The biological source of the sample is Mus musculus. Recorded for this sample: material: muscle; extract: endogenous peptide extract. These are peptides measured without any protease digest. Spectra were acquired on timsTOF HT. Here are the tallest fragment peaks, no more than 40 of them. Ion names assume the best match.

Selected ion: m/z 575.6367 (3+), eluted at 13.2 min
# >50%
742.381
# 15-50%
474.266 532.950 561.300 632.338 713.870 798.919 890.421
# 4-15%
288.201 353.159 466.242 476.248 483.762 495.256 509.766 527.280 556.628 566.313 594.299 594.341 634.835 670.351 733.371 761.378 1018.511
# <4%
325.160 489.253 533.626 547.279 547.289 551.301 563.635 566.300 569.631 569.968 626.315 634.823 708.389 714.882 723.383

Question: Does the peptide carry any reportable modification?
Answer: Negative.

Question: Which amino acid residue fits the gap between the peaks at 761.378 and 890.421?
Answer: They sit 129.043 apart, and that matches glutamate (E) (residue mass 129.043).

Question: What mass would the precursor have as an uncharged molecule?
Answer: 1723.888 Da; that is (m/z − 1.00728) times 3.

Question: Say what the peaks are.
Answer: 288.20 (y2 +LR), 474.27 (y4 +GE), 561.30 (y5 +S), 632.34 (y6 +A), 761.38 (y7 +E), 890.42 (y8 +E), 1018.51 (y9 +K), 509.77 (y9²⁺), 566.30 (y10²⁺ +L), 634.84 (y11²⁺ +H), 670.35 (y12²⁺ +A), 713.87 (y13²⁺ +S), 742.38 (y14²⁺ +G), 495.26 (y14³⁺), 798.92 (y15²⁺ +I), 532.95 (y15³⁺), 556.63 (y16³⁺ +A), 594.30 (b7), 547.29 (b11²⁺), 626.32 (b13²⁺ +AS), 733.37 (y14-H2O²⁺), 569.63 (prec-H2O³⁺), 569.97 (prec-NH3³⁺), 353.16 (internal-GSAH)

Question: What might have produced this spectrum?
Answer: GAIGSAHLKEEASGELR
P(correct): 99%
Not ruled out: none